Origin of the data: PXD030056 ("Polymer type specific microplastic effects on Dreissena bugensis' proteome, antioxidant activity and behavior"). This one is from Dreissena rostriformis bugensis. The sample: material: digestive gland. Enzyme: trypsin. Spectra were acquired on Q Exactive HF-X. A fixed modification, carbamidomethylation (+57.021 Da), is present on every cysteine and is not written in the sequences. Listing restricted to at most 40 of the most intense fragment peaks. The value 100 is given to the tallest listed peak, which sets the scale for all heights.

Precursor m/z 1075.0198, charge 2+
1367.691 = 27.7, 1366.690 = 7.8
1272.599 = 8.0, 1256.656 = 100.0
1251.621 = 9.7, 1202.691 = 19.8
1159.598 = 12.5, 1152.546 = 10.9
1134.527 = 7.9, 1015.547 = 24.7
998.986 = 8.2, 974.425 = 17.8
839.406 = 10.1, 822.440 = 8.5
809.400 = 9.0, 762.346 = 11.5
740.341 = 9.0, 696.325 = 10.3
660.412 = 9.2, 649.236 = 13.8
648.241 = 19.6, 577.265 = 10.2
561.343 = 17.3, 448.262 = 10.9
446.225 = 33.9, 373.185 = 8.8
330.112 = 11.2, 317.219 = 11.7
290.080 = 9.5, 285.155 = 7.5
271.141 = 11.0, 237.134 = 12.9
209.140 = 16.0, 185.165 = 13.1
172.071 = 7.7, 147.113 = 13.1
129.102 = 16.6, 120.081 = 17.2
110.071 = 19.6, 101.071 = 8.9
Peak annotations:
147.113: y1
317.219: y3
448.262: y4
561.343: y5
660.412: y6
1015.547: y9
1159.598: y11
1256.656: y12
129.102: y1-H2O
1367.691: y13-NH3
330.112: b3-H2O
648.241: b6-H2O
172.071: internal NG
271.141: internal NGV
285.155: internal GVQ
101.071: imm(Q)
120.081: imm(F)
Sequence: EMSFNGVQPGSPEEVLMGLK - fairly high, 90%
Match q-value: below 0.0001
Protein match: Transglutaminase-like domain-containing protein (DPMN_165243, A0A9D4EVQ6)
Residues: 696-715
Residues the ladder does not order: E1-Q8, G10-S11, P12-E14, G18-L19